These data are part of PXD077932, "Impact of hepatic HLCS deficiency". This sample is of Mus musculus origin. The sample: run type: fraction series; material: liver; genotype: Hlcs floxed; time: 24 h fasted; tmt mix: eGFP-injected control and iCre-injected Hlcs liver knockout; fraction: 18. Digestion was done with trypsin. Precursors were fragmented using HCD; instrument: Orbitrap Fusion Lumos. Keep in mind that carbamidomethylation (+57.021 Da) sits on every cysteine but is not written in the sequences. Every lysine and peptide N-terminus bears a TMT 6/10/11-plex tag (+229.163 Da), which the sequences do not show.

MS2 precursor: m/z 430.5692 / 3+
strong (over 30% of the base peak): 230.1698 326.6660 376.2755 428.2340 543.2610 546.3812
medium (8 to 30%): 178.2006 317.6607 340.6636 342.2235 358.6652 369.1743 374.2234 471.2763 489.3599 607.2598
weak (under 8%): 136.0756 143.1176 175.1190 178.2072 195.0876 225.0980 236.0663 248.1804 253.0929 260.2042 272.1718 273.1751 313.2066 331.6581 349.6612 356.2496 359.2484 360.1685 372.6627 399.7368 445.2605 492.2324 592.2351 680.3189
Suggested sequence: M[+15.9949]DDHGLK (confidence 0.99)
Modified residues: oxidation on M1
Formula: C49[13C]8H94N12[15N]2O17S
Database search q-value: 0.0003
Neutral mass: 1288.686 Da
Order not shown by the fragments: M1-D2
Ion assignments: 543.2610 is b3-CH4SO+, 546.3812 is y3+, 376.2755 is y1+, 230.1698 is tag ion, 428.2340 is b2-CH4SO+, 489.3599 is y2+, 607.2598 is b3+, 342.2235 is y4++, 372.6627 is b4++, 680.3189 is b4-CH4SO+, 492.2324 is b2+, 399.7368 is y5++, 359.2484 is y1-NH3+